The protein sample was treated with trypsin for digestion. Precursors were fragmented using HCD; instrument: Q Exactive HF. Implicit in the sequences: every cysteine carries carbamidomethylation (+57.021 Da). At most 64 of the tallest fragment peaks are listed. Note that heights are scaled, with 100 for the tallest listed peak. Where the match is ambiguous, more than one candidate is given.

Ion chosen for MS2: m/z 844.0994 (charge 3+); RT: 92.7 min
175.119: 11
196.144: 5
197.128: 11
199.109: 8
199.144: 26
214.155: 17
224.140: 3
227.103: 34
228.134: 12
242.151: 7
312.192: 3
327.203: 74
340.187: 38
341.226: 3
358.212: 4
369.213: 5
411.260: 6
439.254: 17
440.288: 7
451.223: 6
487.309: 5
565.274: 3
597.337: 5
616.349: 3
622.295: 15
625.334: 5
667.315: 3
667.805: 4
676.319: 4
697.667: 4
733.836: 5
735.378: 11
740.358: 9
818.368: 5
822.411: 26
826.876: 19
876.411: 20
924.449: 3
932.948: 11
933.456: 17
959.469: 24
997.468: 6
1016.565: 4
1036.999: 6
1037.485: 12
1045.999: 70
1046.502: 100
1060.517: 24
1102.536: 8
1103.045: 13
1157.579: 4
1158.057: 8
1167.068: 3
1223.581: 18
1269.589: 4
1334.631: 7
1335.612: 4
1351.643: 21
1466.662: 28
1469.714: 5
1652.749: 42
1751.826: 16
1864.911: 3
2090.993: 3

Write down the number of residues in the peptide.
A total of 21 residues.

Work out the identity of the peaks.
m/z 175.119: y1
m/z 199.109: internal PE-CO
m/z 199.144: b2
m/z 214.155: internal QL-CO
m/z 227.103: internal PE
m/z 228.134: internal VQ
m/z 242.151: internal QL
m/z 327.203: b3
m/z 340.187: internal LPE
m/z 439.254: internal PEIV
m/z 440.288: b4
m/z 565.274: y4
m/z 622.295: y5
m/z 625.334: internal PEIVW
m/z 667.315: y11-H2O++
m/z 667.805: y11-NH3++
m/z 676.319: y11++
m/z 733.836: y12++
m/z 735.378: y6
m/z 740.358: internal PEIVWD
m/z 818.368: y13-NH3++
m/z 822.411: y7
m/z 826.876: y13++
m/z 876.411: y14++
m/z 932.948: y15++
m/z 933.456: y15++ isotope
m/z 959.469: y8
m/z 997.468: y16++
m/z 1036.999: y17-H2O++
m/z 1037.485: y17-NH3++
m/z 1045.999: y17++
m/z 1046.502: y17++ isotope
m/z 1060.517: y9
m/z 1102.536: y18++
m/z 1103.045: y18++ isotope
m/z 1158.057: y19-NH3++
m/z 1223.581: y10
m/z 1351.643: y11
m/z 1466.662: y12
m/z 1652.749: y13
m/z 1751.826: y14
m/z 1864.911: y15
m/z 2090.993: y17

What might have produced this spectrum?
VVQLPEIVWDQYTHSLGNFER
Chance of being right: 99%

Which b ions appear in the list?
b2, b3 and b4.

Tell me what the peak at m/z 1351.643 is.
The identity of the m/z 1351.643 peak is y11: the last 11 residues (QYTHSLGNFER), charge 1+.

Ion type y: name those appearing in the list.
y1, y4, y5, y6, y7, y8, y9, y10, y11, y12, y13, y14, y15, y16, y17 and y18.

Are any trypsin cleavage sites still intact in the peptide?
There are none.